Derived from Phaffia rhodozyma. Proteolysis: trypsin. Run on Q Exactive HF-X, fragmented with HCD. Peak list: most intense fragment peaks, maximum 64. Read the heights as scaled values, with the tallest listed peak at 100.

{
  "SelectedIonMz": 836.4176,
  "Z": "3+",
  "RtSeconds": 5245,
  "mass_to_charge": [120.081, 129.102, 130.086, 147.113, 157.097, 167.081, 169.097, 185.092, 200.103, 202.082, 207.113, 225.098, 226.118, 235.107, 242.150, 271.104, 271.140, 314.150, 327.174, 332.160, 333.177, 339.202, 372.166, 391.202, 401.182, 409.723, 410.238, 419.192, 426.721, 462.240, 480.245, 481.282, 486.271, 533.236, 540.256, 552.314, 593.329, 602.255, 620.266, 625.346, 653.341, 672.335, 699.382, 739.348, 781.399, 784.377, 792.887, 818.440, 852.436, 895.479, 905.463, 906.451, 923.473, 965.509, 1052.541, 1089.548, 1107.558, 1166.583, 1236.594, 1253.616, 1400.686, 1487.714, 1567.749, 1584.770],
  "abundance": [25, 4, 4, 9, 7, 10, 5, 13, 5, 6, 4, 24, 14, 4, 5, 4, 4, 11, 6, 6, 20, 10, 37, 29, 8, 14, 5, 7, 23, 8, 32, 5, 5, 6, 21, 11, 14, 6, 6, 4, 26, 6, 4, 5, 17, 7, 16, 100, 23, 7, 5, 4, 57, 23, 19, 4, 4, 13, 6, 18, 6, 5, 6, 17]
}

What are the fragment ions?
- 147.113: y1
- 333.177: y3
- 480.245: y4
- 593.329: y5
- 818.440: y7
- 409.723: y7++
- 965.509: y8
- 1052.541: y9
- 1166.583: y10
- 1253.616: y11
- 1400.686: y12
- 1487.714: y13
- 1584.770: y14
- 792.887: y14++
- 225.098: b2
- 372.166: b3
- 540.256: b5
- 653.341: b6
- 327.174: b6++
- 781.399: b7
- 391.202: b7++
- 852.436: b8
- 426.721: b8++
- 923.473: b9
- 462.240: b9++
- 1107.558: b11
- 129.102: y1-H2O
- 130.086: y1-NH3
- 1567.749: y14-NH3
- 784.377: y14-NH3++
- 905.463: b9-H2O
- 906.451: b9-NH3
- 1089.548: b11-H2O
- 625.346: a6
- 895.479: a9
- 157.097: internal PS-CO
- 167.081: internal PS-H2O
- 169.097: internal PA
- 185.092: internal PS
- 200.103: internal QA
- 202.082: internal SN
- 207.113: internal SF-CO
- 226.118: internal PQ
- 235.107: internal SF
- 242.150: internal IQ
- 271.140: internal QAA
- 314.150: internal PSF-H2O
- 332.160: internal PSF
- 339.202: internal PQI
- 410.238: internal PAIQ
- 419.192: internal PSFS
- 486.271: internal FPQI
- 533.236: internal PSFSN
- 552.314: internal PAIQAA
- 620.266: internal PSFSNS
- 672.335: internal PQIFGE
- 120.081: imm F

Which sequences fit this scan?
- SHFPAIQAAPSFSNSFPQIFGEK (prob. 99%)